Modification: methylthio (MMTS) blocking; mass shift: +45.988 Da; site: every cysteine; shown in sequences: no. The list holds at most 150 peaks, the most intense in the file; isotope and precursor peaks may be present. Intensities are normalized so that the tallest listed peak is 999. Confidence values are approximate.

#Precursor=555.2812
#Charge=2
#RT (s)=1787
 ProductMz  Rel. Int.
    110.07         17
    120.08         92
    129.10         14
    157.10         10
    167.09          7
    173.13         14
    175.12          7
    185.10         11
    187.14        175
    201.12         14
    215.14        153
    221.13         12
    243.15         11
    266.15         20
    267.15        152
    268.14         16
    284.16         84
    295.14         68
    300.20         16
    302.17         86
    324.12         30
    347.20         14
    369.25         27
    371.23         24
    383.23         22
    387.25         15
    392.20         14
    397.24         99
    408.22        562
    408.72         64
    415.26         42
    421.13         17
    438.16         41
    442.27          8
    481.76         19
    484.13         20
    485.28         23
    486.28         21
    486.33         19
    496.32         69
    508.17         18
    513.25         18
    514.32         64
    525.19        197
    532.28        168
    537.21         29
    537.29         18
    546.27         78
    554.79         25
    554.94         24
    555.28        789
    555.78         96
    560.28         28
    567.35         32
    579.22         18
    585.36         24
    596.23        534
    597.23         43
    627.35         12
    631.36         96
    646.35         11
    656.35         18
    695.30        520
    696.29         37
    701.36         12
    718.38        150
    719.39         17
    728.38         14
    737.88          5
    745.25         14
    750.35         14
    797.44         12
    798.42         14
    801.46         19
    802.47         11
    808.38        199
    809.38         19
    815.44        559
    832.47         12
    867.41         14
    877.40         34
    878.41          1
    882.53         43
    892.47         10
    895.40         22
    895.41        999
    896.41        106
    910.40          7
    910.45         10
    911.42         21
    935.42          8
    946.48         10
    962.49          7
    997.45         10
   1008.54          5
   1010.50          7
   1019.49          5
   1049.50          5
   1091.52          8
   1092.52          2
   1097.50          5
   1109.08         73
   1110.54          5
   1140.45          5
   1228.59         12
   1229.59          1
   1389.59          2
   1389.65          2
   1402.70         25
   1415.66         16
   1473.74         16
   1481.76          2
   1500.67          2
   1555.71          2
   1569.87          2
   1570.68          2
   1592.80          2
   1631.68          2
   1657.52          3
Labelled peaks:
175.12 y1 +R
324.12 y2 +C
438.16 y3 +N
525.19 y4 +S
596.23 y5 +A
695.30 y6 +V
808.38 y7 +L
895.41 y8 +S
215.14 b2 +TL
302.17 b3 +S
415.26 b4 +L
514.32 b5 +V
585.36 b6 +A
935.42 b9 +SNC
421.13 y3-NH3
508.17 y4-NH3
877.40 y8-H2O
284.16 b3-H2O
397.24 b4-H2O
496.32 b5-H2O
567.35 b6-H2O
187.14 a2
486.33 a5
546.27 precursor-H2O++
555.28 precursor++
173.13 int LS-CO
201.12 int LS
300.20 int SLV
371.23 int SLVA
555.78 precursor++ 13C
597.23 y5 13C
696.29 y6 13C
809.38 y7 13C
878.41 y8-H2O 13C
896.41 y8 13C
ID: TLSLVASNCR
Assignment confidence: fairly confident
Lower-ranked matches: none in contention
Modified residues: only the fixed ones; Elemental formula: C44H80N14O15S2; Intensity explained: 62%; Protein match: Uncharacterized protein (Tb08.10K10.40, Q57YV0); Position in protein: 514-523; Precursor neutral mass: 1108.548 Da

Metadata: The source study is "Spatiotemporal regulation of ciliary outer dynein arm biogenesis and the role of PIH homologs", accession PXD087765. Organism: Trypanosoma brucei. The study examines how PIH proteins, acting as cytoplasmic assembly factors, contribute to outer dynein arm assembly in Trypanosoma brucei. Proximity labelling (BioID) of four PIH proteins was performed, and cytosolic outer dynein arm complexes were pulled down via YFP-tagged intermediate chain IC1 from wild-type and PIH1D1 RNAi-depleted cells (72 h induction) to identify interactors. Sample conditions: genotype: PIH1D1 RNAi knockdown. Protein cleavage by trypsin. Tandem mass spectra were obtained on TripleTOF 5600.